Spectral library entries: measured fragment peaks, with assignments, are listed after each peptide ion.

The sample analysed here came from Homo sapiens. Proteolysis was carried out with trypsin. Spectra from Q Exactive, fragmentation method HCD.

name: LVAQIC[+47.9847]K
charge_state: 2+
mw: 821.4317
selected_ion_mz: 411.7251
mass: [70.07,72.08,84.05,84.08,86.10,87.06,88.04,89.07,101.07,120.08,127.09,129.10,130.09,136.08,141.10,147.11,169.10,171.11,171.15,183.08,185.17,186.12,199.15,200.10,213.16,214.12,216.14,262.14,279.13,284.20,298.11,299.17,313.19,329.22,356.23,387.17,402.37,409.21,472.29,508.28,509.69,521.24,522.23,528.32,575.25,607.35,610.29,850.88]
ab: [2,60,2,14,100,2,4,3,5,10,3,11,15,4,4,35,3,2,3,2,60,16,3,16,16,2,4,6,1,2,40,4,7,3,1,1,1,5,3,2,1,2,3,1,2,2,2,3]
ann: [null,"immonium V","immonium Q-NH3","immonium K-NH3","immonium L/I",null,null,null,"immonium Q",null,null,"y1-H2O","y1-NH3",null,null,"y1",null,"VA internal",null,null,"a2",null,null,"AQ internal","b2",null,null,null,null,"b3","y2","VAQ internal","AQI internal",null,null,null,null,null,null,null,null,"y4-H2O","y4-NH3",null,null,null,"y5",null]
Posterior probability: 90%

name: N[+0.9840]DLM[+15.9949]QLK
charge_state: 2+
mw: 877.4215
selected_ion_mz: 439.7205
mass: [70.03,74.02,84.05,84.08,86.08,86.10,87.06,88.04,101.07,101.11,120.08,129.07,129.10,130.05,130.09,147.11,157.06,158.05,159.08,165.07,169.13,180.10,185.06,197.13,201.12,203.07,212.10,214.16,224.14,229.12,231.06,240.14,242.15,244.10,257.16,258.15,260.20,261.13,263.07,275.17,276.10,280.13,292.69,298.14,312.16,324.69,325.19,342.20,344.15,370.25,371.23,376.16,388.26,389.19,471.29,489.24,535.29,584.38,616.37,648.38,699.40,763.40,851.96,904.17]
ab: [33,3,6,20,2,100,2,20,9,2,2,2,19,9,18,23,4,17,3,4,4,29,24,7,13,10,2,2,2,4,16,2,4,2,3,7,7,5,2,3,6,2,2,3,3,3,5,2,2,5,9,7,7,6,9,2,13,8,3,6,5,5,2,3]
ann: [null,null,"immonium Q-NH3","immonium K-NH3",null,"immonium L/I",null,"a1","immonium Q","immonium K",null,null,"y1-H2O",null,"y1-NH3","y1",null,null,null,null,null,null,null,null,"DL-CO internal","a2",null,"QL-CO internal",null,"DL internal","b2",null,"QL internal",null,null,null,"y2","LM[+15.9949] internal",null,null,"M[+15.9949]Q internal",null,"y5-CH4SO++",null,null,"y5++",null,null,"b3","y3-H2O","y3-NH3","DLM[+15.9949] internal","y3","LM[+15.9949]Q internal","y4-CH4SO",null,"y4","y5-CH4SO",null,"y5","y6-CH4SO","y6",null,null]
Posterior probability: 99%

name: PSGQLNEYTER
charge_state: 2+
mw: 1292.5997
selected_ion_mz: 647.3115
mass: [101.07,110.59,113.07,125.60,129.10,157.10,175.12,185.09,186.12,210.03,225.30,262.15,370.17,405.21,435.24,442.34,568.28,583.32,811.36,924.44,1109.51,1196.54]
ab: [17,56,18,13,13,71,100,51,20,22,15,15,21,20,56,82,26,18,44,49,68,68]
ann: ["immonium Q",null,null,null,null,"a2","y1","b2",null,null,null,null,"b4","y3",null,null,"y4",null,"y6","y7","y9","y10"]
Posterior probability: 99%